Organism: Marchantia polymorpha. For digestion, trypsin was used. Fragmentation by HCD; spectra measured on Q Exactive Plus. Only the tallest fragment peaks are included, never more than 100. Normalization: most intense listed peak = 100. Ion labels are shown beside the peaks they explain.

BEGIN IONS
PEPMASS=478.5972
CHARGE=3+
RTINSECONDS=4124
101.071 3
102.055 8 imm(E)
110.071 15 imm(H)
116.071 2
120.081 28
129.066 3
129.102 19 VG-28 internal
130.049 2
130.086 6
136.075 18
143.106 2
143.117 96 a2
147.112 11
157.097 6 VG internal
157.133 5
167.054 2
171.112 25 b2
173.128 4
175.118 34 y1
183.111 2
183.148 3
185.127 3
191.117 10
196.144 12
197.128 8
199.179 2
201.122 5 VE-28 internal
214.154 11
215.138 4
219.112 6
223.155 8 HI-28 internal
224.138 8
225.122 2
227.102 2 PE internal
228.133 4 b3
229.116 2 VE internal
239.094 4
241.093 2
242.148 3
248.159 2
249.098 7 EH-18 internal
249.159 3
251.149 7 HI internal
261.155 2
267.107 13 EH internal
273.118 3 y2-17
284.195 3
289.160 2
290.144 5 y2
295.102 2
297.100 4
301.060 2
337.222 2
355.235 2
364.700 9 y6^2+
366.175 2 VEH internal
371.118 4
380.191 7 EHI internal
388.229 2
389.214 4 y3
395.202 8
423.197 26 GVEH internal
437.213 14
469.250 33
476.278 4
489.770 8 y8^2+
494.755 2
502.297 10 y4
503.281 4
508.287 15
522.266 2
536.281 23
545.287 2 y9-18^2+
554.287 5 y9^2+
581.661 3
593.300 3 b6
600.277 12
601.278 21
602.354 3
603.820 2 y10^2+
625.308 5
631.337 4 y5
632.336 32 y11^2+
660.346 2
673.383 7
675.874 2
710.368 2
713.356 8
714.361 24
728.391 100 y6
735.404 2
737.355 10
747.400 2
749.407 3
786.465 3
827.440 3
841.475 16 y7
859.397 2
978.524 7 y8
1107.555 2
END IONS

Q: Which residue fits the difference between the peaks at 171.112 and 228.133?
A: The separation is 57.021, consistent with glycine (G) at residue mass 57.021.

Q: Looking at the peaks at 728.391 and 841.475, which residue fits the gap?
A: Observed difference: 113.084. Matching residue: leucine or isoleucine (L/I). Residue mass: 113.084.

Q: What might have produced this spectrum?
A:
1) AVGVEHIPELVDR, very strong

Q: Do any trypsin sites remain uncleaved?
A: No, none.

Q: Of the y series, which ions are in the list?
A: y1, y2, y3, y4, y5, y6, y7, y8, y9, y10 and y11.

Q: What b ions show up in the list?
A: b2, b3 and b6.

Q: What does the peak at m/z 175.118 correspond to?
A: For m/z 175.118, the assignment is y1: the last residue (R), charge 1+.